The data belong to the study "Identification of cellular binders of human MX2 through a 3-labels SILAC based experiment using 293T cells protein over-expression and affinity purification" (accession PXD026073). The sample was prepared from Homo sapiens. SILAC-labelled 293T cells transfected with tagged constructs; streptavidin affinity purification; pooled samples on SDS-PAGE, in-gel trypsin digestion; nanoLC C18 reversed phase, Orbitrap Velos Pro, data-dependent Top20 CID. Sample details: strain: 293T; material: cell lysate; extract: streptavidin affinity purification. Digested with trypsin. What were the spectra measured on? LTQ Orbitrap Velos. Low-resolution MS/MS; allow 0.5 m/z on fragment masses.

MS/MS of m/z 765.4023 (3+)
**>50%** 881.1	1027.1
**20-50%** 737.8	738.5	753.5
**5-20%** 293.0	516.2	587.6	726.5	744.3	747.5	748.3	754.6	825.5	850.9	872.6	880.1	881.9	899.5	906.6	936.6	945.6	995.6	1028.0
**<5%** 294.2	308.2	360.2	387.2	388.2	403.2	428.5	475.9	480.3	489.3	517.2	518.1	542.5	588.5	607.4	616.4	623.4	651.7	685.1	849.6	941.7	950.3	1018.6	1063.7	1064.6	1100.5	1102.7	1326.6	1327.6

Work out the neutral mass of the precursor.
Computed: 2293.185 Da. Method: (m/z − 1.00728) × 3.

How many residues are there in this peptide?
Its length is 18 residues.

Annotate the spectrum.
388.2 is b3-NH3, 475.9 is y7^2, 480.3 is y4, 516.2 is b4-H2O, 587.6 is y14^3, 607.4 is b10-H2O^2, 616.4 is b10^2, 685.1 is y16^3, 726.5 is y11^2, 744.3 is b6, 881.1 is y14^2, 936.6 is y15-H2O^2, 945.6 is y15^2, 1027.1 is y16^2, 1063.7 is y8, 1064.6 is y8 13C

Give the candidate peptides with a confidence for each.
QLYEPLVM[+15.9949]QLIHWFTNNK[+4.0251] [very strong]

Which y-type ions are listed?
y4, y7, y8, y11, y14, y15 and y16.

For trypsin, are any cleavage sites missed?
Missed cleavages: none.

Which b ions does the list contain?
b6 and b10.

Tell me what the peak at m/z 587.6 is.
Peak m/z 587.6 -> y14^3: the last 14 residues (PLVMQLIHWFTNNK), charge 3+.